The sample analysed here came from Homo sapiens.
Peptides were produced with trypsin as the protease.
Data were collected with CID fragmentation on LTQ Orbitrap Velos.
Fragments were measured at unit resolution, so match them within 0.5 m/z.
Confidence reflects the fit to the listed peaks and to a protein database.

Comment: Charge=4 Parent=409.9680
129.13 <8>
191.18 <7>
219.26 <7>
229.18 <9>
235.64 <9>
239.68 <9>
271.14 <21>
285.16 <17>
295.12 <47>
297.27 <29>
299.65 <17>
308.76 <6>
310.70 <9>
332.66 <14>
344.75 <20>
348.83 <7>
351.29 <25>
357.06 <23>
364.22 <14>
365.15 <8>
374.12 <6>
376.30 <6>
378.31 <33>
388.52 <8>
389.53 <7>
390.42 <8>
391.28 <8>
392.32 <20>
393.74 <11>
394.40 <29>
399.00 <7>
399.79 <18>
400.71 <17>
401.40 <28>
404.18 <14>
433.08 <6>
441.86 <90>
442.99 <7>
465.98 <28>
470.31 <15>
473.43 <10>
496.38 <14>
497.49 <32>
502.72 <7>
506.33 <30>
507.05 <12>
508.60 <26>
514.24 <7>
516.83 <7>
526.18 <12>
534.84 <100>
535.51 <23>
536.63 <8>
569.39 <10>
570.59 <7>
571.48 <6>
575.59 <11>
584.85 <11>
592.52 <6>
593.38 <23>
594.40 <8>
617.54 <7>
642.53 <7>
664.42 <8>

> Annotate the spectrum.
{"295.12": "y(8)+++", "378.31": "b(7)++", "441.86": "y(8)++", "470.31": "b(4)+", "496.38": "y(4)+", "497.49": "y(9)-H2O++", "506.33": "y(9)++", "534.84": "y(10)++", "569.39": "b(5)+", "593.38": "y(5)+", "594.40": "y(5)+ M+1", "664.42": "y(6)+"}

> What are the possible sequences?
LKLDVGEAM[Oxidation]APPSHR
Certainty: 99%

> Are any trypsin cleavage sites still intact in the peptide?
Missed sites: 1, after K2.